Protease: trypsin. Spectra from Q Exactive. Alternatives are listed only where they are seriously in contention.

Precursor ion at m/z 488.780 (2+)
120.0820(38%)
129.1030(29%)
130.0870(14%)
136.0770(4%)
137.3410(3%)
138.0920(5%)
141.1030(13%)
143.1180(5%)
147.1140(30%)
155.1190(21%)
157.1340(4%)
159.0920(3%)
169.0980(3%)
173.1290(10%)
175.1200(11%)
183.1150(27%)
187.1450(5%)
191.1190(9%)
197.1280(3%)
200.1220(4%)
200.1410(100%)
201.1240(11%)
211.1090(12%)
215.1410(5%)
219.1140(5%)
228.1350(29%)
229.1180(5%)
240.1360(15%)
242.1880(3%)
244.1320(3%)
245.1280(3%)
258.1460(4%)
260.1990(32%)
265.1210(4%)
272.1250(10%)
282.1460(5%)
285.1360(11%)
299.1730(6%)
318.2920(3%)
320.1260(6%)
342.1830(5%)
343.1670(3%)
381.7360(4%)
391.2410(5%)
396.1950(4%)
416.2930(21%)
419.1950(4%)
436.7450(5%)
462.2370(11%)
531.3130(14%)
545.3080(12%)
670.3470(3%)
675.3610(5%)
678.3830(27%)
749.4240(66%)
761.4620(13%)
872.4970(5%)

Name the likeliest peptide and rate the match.
NLAFDGVIK (99%)

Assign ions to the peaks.
120.0820 → immonium F
129.1030 → y1-H2O
130.0870 → y1-NH3
147.1140 → y1
191.1190 → int. AF-CO
200.1410 → a2
211.1090 → b2-NH3
219.1140 → int. AF
228.1350 → b2
242.1880 → y2-H2O
260.1990 → y2
272.1250 → int. DGV
282.1460 → b3-NH3
299.1730 → b3
320.1260 → int. FDG
416.2930 → y4
419.1950 → int. FDGV
531.3130 → y5
678.3830 → y6
749.4240 → y7

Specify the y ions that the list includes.
y1, y2, y4, y5, y6 and y7.

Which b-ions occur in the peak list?
b2 and b3.